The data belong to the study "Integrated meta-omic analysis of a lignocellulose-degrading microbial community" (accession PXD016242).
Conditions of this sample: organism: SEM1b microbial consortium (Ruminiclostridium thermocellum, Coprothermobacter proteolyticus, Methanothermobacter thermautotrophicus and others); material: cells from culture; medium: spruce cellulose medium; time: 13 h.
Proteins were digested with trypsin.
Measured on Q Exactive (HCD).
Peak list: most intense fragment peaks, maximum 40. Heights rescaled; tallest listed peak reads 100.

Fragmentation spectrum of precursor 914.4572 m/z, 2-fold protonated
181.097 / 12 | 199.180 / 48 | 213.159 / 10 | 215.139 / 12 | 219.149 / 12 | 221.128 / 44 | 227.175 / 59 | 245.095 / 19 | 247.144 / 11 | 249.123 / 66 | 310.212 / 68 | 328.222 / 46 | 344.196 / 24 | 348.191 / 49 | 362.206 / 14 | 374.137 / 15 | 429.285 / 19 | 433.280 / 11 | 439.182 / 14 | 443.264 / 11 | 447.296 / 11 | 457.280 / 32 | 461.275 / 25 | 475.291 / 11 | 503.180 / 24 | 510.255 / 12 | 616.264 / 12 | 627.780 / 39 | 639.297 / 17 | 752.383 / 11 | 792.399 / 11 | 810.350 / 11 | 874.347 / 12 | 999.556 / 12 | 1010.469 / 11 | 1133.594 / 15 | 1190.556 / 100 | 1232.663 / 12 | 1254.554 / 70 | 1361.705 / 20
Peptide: LLTFVPM[+15.9949]EEIEEYAK [very strong, 99%]
Chemical formula: C84H130N16O27S
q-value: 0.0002
Protein match: Tyrosine--tRNA ligase (tyrS, A3DDC9)
Organism: Acetivibrio thermocellus
Order not shown by the fragments: P6-M7, E12-K15
Fragment ions: 199.180 a2, 215.139 int LT, 219.149 int FV-CO, 221.128 int TF-CO, 227.175 b2, 245.095 int PM[+15.9949], 247.144 int FV, 249.123 int TF, 310.212 b3-H2O, 328.222 b3, 344.196 int FVP, 348.191 int TFV, 362.206 int LTF, 374.137 int PM[+15.9949]E, 447.296 a4, 457.280 b4-H2O, 461.275 int LTFV, 475.291 b4, 503.180 int PM[+15.9949]EE, 510.255 y4, 616.264 int PM[+15.9949]EEI, 627.780 y10(2+), 639.297 y5, 752.383 y6, 1010.469 y8, 1190.556 y10-CH4SO, 1254.554 y10